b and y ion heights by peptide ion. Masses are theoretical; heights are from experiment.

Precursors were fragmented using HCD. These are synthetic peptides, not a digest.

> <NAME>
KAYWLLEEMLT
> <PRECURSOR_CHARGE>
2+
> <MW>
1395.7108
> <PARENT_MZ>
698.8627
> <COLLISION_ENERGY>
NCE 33
mass/charge | rel. int. | assignment
120.0655 | 4990 | y1
200.1394 | 545 | b2
233.1496 | 4887 | y2
363.2027 | 1146 | b3
364.1901 | 318 | y3
388.2287 | 322 | b6++
452.7500 | 713 | b7++
517.2713 | 867 | b8++
549.2820 | 1399 | b4
662.3661 | 3559 | b5
775.4501 | 3171 | b6
904.4927 | 3332 | b7
1033.5353 | 9999 | b8
1034.5227 | 4128 | y8
1164.5758 | 6308 | b9
1277.6599 | 403 | b10
$$$$

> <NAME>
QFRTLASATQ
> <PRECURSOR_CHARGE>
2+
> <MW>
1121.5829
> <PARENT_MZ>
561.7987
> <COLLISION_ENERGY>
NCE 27
mass/charge | rel. int. | assignment
147.0764 | 9999 | y1
248.1241 | 8212 | y2
276.1343 | 92 | b2
319.1612 | 582 | y3
359.2057 | 209 | b6++
402.7218 | 619 | b7++
406.1932 | 507 | y4
432.2354 | 433 | b3
438.2403 | 892 | b8++
477.2303 | 214 | y5
488.7642 | 1531 | b9++
533.2831 | 200 | b4
646.3671 | 884 | b5
691.3621 | 78 | y7
717.4042 | 2462 | b6
804.4363 | 2241 | b7
847.4632 | 1625 | y8
875.4734 | 7538 | b8
976.5211 | 7128 | b9
$$$$

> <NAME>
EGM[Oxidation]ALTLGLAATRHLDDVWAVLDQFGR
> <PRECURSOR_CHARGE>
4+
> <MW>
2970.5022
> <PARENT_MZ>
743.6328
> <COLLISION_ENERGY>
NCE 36
mass/charge | rel. int. | assignment
175.1190 | 969 | y1
187.0713 | 164 | b2
232.1404 | 992 | y2
334.1067 | 1029 | b3
368.1928 | 375 | y6++
379.2088 | 1505 | y3
405.1439 | 631 | b4
507.2674 | 6186 | y4
518.2279 | 195 | b5
619.2756 | 164 | b6
622.2944 | 8666 | y5
735.3784 | 9999 | y6
776.4193 | 179 | b15++
789.3811 | 192 | b8
834.4468 | 6352 | y7
891.4462 | 1705 | b17++
905.4839 | 5600 | y8
940.9803 | 969 | b18++
1000.0109 | 663 | y17++
1035.5294 | 1439 | y18++
1069.5386 | 274 | b20++
1091.5632 | 2040 | y9
1092.0714 | 268 | y19++
1120.5822 | 1589 | y20++
1190.6317 | 280 | y10
1305.6586 | 290 | y11
$$$$

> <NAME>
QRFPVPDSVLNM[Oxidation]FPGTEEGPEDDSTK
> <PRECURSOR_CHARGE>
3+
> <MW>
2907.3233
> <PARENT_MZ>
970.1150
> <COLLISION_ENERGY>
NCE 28
mass/charge | rel. int. | assignment
147.1128 | 640 | y1
248.1605 | 237 | y2
265.1477 | 196 | b4++
285.1670 | 683 | b2
335.1925 | 679 | y3
363.2083 | 478 | b6++
396.1745 | 204 | y7++
432.2354 | 853 | b3
450.2195 | 1185 | y4
464.2378 | 828 | b8++
513.7720 | 971 | b9++
565.2464 | 663 | y5
570.3140 | 824 | b10++
627.3355 | 1828 | b11++
628.3566 | 7074 | b5
681.2888 | 7162 | y13++
700.8532 | 4470 | b12++
754.8230 | 1748 | y14++
774.3874 | 1565 | b13++
791.3417 | 1383 | y7
840.4363 | 962 | b7
848.3632 | 3061 | y8
885.3622 | 379 | y16++
927.4683 | 953 | b8
977.4058 | 1455 | y9
1026.5367 | 2040 | b9
1106.4484 | 1032 | y10
1139.6207 | 1831 | b10
1140.9943 | 325 | y21++
1207.4961 | 506 | y11
1253.6637 | 795 | b11
1264.5176 | 1454 | y12
1361.5703 | 9999 | y13
1400.6991 | 603 | b12
1508.6387 | 1137 | y14
1547.7675 | 1193 | b13
$$$$

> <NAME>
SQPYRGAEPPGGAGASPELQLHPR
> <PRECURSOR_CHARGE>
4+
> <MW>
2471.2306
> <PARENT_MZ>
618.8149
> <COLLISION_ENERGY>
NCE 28
mass/charge | rel. int. | assignment
175.1190 | 162 | y1
205.1190 | 124 | y3++
216.0979 | 6801 | b2
261.6610 | 113 | y4++
272.1717 | 2379 | y2
313.1506 | 76 | b3
325.6903 | 97 | y5++
330.5224 | 38 | y8+++
380.6905 | 51 | b7++
382.2323 | 420 | y6++
409.2306 | 1324 | y3
445.2118 | 286 | b8++
446.7536 | 42 | y7++
493.7382 | 575 | b9++
495.2800 | 3029 | y8++
496.2635 | 1512 | y15+++
522.3147 | 858 | y4
528.6145 | 9999 | y16+++
538.7960 | 1354 | y9++
542.2645 | 356 | b10++
570.7753 | 127 | b11++
574.3146 | 287 | y10++
599.2860 | 146 | b12++
602.8253 | 1175 | y11++
614.3149 | 130 | y19+++
632.3151 | 62 | b5
634.8046 | 1560 | b13++
638.3439 | 330 | y12++
650.3733 | 800 | y5
663.3153 | 74 | b14++
666.3486 | 62 | y20+++
666.8546 | 420 | y13++
695.3653 | 991 | y14++
698.8339 | 49 | b15++
720.7030 | 96 | y21+++
742.3499 | 58 | b16++
743.8917 | 3230 | y15++
753.0540 | 6039 | y22+++
760.3737 | 232 | b7
763.4573 | 413 | y6
792.4181 | 1348 | y16++
855.3975 | 35 | b18++
856.9394 | 39 | y17++
889.4163 | 3386 | b8
892.4999 | 140 | y7
986.4690 | 186 | b9
989.5527 | 1760 | y8
1076.5847 | 566 | y9
1140.5432 | 36 | b11
1147.6218 | 111 | y10
1204.6433 | 206 | y11
1268.6018 | 253 | b13
1389.7234 | 38 | y14
1486.7761 | 42 | y15
$$$$

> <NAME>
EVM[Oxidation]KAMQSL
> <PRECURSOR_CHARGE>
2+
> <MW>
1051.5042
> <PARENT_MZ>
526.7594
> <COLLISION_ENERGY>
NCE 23
mass/charge | rel. int. | assignment
132.1019 | 2944 | y1
219.1339 | 9999 | y2
229.1183 | 1664 | b2
347.1925 | 2355 | y3
376.1537 | 305 | b3
412.7039 | 540 | y7++
417.6960 | 352 | b7++
461.2121 | 1609 | b8++
462.2381 | 760 | y8++
478.2330 | 1051 | y4
504.2487 | 294 | b4
549.2701 | 316 | y5
575.2858 | 466 | b5
677.3651 | 2367 | y6
706.3262 | 1095 | b6
824.4005 | 4167 | y7
834.3848 | 2314 | b7
921.4169 | 895 | b8
$$$$

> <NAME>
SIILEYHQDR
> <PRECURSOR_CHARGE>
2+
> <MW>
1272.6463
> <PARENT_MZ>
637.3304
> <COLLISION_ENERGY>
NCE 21
mass/charge | rel. int. | assignment
175.1190 | 1338 | y1
201.1234 | 4165 | b2
290.1459 | 446 | y2
314.2074 | 4467 | b3
418.2045 | 2077 | y3
427.2915 | 1316 | b4
480.7303 | 4655 | y7++
537.2723 | 9999 | y8++
555.2634 | 2724 | y4
556.3341 | 1485 | b5
593.8144 | 466 | y9++
718.3267 | 4704 | y5
847.3693 | 5175 | y6
856.4564 | 829 | b7
960.4534 | 5800 | y7
984.5149 | 682 | b8
1073.5375 | 3293 | y8
1099.5419 | 1413 | b9
$$$$

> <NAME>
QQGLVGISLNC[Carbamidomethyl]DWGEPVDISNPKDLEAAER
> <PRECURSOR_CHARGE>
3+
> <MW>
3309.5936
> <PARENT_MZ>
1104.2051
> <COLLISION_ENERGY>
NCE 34
mass/charge | rel. int. | assignment
175.1190 | 3291 | y1
257.1244 | 2827 | b2
304.1616 | 969 | y2
314.1459 | 2668 | b3
375.1987 | 1440 | y3
427.2299 | 2044 | b4
446.2358 | 4257 | y4
466.2458 | 633 | y8++
514.7722 | 1346 | y9++
526.2984 | 776 | b5
575.2784 | 2092 | y5
583.3198 | 828 | b6
615.3097 | 940 | y11++
671.8517 | 1012 | y12++
688.3624 | 7802 | y6
696.4039 | 655 | b7
729.3652 | 1487 | y13++
778.8994 | 352 | y14++
803.3893 | 4121 | y7
827.4258 | 5795 | y15++
891.9471 | 319 | y16++
920.4578 | 1084 | y17++
931.4843 | 1027 | y8
1013.4974 | 1919 | y18++
1028.5371 | 9999 | y9
1071.0109 | 251 | y19++
1142.5801 | 2949 | y10
1151.0262 | 461 | y20++
1208.0477 | 720 | y21++
1229.6121 | 6410 | y11
1308.1057 | 1047 | y23++
1342.6962 | 4233 | y12
1393.1586 | 930 | y25++
1457.7230 | 2890 | y13
1556.7915 | 718 | y14
1653.8442 | 7226 | y15
1782.8868 | 592 | y16
1839.9083 | 1054 | y17
$$$$

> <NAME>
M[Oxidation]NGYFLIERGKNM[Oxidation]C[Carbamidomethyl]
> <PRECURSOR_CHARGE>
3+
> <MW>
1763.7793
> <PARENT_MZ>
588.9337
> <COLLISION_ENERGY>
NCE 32
mass/charge | rel. int. | assignment
179.0485 | 9999 | y1
262.0856 | 3388 | b2
512.2391 | 4077 | y8++
568.7812 | 5971 | y9++
642.3154 | 9687 | y10++
720.3586 | 2253 | b12++
723.8470 | 2563 | y11++
752.3578 | 4992 | y12++
809.3793 | 2057 | y13++
910.3870 | 1047 | y7
1023.4710 | 1211 | y8
1136.5551 | 1590 | y9
$$$$

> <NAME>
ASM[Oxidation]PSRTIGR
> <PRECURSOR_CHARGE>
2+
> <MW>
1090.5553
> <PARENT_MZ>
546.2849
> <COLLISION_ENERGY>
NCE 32
mass/charge | rel. int. | assignment
159.0764 | 4382 | b2
175.1190 | 9999 | y1
232.1404 | 2131 | y2
301.6903 | 1553 | y5++
306.1118 | 1168 | b3
345.2245 | 1395 | y3
393.7327 | 8173 | y7++
446.2722 | 4719 | y4
459.2291 | 923 | b9++
467.2504 | 1382 | y8++
747.3454 | 968 | b7
786.4581 | 2464 | y7
860.4294 | 1487 | b8
917.4509 | 3496 | b9
$$$$

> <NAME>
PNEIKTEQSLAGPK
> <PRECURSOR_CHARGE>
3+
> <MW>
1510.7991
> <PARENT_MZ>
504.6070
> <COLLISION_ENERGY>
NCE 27
mass/charge | rel. int. | assignment
147.1128 | 1617 | y1
212.1030 | 2228 | b2
244.1656 | 1797 | y2
301.1870 | 882 | y3
341.1456 | 1379 | b3
372.2242 | 1288 | y4
406.7111 | 701 | b7++
454.2296 | 1140 | b4
529.7957 | 1720 | y10++
572.3402 | 1897 | y6
586.3377 | 2829 | y11++
650.8590 | 3652 | y12++
683.3723 | 1953 | b6
700.3988 | 1798 | y7
707.8804 | 9999 | y13++
930.4891 | 1806 | y9
1058.5841 | 908 | y10
$$$$

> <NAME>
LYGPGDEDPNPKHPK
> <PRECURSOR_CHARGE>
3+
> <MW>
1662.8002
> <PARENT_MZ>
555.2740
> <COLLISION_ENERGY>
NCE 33
mass/charge | rel. int. | assignment
147.1128 | 832 | y1
244.1656 | 5185 | y2
277.1547 | 2463 | b2
303.6897 | 267 | y5++
334.1761 | 830 | b3
360.7112 | 216 | y6++
381.2245 | 1609 | y3
409.2376 | 5097 | y7++
466.7511 | 382 | y8++
531.2723 | 644 | y9++
588.7858 | 478 | y10++
606.3722 | 2146 | y5
617.2966 | 1620 | y11++
665.8229 | 3081 | y12++
694.3337 | 9999 | y13++
732.3199 | 189 | b7
775.8654 | 1662 | y14++
817.4679 | 2710 | y7
932.4948 | 578 | y8
1061.5375 | 300 | y9
1233.5858 | 328 | y11
$$$$

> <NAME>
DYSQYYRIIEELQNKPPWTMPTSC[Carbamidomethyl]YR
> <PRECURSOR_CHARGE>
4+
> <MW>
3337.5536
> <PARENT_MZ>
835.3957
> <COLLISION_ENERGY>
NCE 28
mass/charge | rel. int. | assignment
175.1190 | 384 | y1
279.0975 | 1382 | b2
366.1296 | 257 | b3
392.1763 | 4484 | y6++
457.6966 | 868 | y7++
488.7116 | 807 | b7++
498.2129 | 204 | y3
545.2536 | 467 | b8++
585.2449 | 763 | y4
601.7957 | 332 | b9++
666.3170 | 906 | b10++
686.2927 | 865 | y5
698.3129 | 2505 | y11++
713.3566 | 230 | b17+++
730.8383 | 982 | b11++
762.3604 | 714 | y12++
783.3454 | 9999 | y6
788.3889 | 272 | y19+++
819.3818 | 932 | y13++
840.4227 | 276 | y20+++
883.4111 | 1234 | y14++
894.7771 | 269 | y21+++
914.3859 | 1003 | y7
939.9531 | 469 | y15++
949.1315 | 544 | y22+++
972.4785 | 344 | b15++
991.8177 | 415 | y23+++
1004.4744 | 599 | y16++
1020.8284 | 1766 | y24+++
1068.9957 | 676 | y17++
1089.5000 | 906 | b8
1162.5709 | 403 | b18++
1202.5841 | 1019 | b9
1213.0947 | 804 | b19++
1278.6150 | 516 | b20++
1331.6266 | 405 | b10
1395.6184 | 987 | y11
1460.6692 | 792 | b11
1573.7533 | 349 | b12
$$$$